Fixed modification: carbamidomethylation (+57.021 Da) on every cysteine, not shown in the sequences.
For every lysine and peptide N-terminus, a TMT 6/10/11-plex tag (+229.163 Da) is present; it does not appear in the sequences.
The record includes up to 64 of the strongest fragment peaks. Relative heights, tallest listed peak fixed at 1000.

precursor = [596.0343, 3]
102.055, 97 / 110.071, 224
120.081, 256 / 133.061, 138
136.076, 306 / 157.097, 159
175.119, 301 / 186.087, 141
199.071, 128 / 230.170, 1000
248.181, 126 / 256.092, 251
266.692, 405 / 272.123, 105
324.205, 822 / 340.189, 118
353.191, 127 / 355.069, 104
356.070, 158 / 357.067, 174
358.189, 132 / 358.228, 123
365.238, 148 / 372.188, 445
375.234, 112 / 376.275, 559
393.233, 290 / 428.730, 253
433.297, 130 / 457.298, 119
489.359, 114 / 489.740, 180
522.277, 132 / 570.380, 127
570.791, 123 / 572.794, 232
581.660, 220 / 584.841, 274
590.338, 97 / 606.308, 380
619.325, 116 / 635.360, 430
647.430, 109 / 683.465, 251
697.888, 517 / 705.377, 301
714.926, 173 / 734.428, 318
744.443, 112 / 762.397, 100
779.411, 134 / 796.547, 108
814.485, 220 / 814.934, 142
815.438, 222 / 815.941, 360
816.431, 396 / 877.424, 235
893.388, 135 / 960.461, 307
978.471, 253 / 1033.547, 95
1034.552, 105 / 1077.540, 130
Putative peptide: QVLLIVEDDRK
Match confidence: 0.99
Alternative assignments: none
PTMs: only the fixed ones
Precursor error: +2.5 ppm
Matched intensity: 25%
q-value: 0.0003
Order not fixed by the main ion series: V6-D8
Interpreted peaks: 230.170 is tag ion; 324.205 is y3++; 376.275 is y1+; 266.692 is y2++; 683.465 is b4+; 570.380 is b3+; 358.228 is b1+; 457.298 is b2+; 796.547 is b5+; 102.055 is immonium E

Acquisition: Sample organism: Oceanidesulfovibrio marinus. Sample details: run type: fraction series; strain: CS1; material: cells. The digesting enzyme was trypsin. Which instrument and fragmentation? Q Exactive Plus and HCD.